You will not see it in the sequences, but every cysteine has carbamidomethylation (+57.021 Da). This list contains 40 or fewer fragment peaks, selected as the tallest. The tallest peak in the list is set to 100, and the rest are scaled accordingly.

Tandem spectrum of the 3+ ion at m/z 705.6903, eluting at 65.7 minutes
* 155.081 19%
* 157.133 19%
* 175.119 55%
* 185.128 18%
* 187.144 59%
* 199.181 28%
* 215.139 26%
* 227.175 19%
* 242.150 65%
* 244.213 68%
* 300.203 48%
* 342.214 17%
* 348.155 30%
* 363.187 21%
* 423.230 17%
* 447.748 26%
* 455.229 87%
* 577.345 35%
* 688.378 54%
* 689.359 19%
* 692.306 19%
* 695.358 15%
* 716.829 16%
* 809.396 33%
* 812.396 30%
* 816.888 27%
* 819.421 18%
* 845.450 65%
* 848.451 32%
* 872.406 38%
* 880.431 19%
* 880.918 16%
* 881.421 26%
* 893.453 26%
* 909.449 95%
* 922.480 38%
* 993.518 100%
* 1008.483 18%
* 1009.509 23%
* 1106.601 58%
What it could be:
  AGIIQTVATDHCPFQLSEK (confidence 90%)
Precursor error: +1.1 ppm | Share of listed intensity explained: 18% | Cleavages seen: 7 of 18 | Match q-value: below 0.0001 | Source protein: dihydropyrimidinase (EHI_024420, C4M0I4) | Residues: 303-321 | Neutral mass: 2114.049 Da | Residues the ladder does not order: A1-I3, T6-V7, A8-H11, P13-L16, S17-K19
Annotation:
- b3, 242.150
- y3, 363.187
- y12++, 716.829
- y14++, 816.888
- y7, 848.451
- y15-NH3++, 872.406
- y15++, 880.918
- y15++ M+1, 881.421
- y8, 1008.483

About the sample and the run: The biological material was derived from Entamoeba histolytica HM-1:IMSS. Sample details: strain: HM-1:IMSS; material: trophozoites; genotype: empty vector (pEhEx-HA mock); treatment: DSP crosslinking; medium: BIS medium; extract: anti-HA co-immunoprecipitation eluate. Digest: trypsin. These spectra were measured on Orbitrap Fusion Lumos.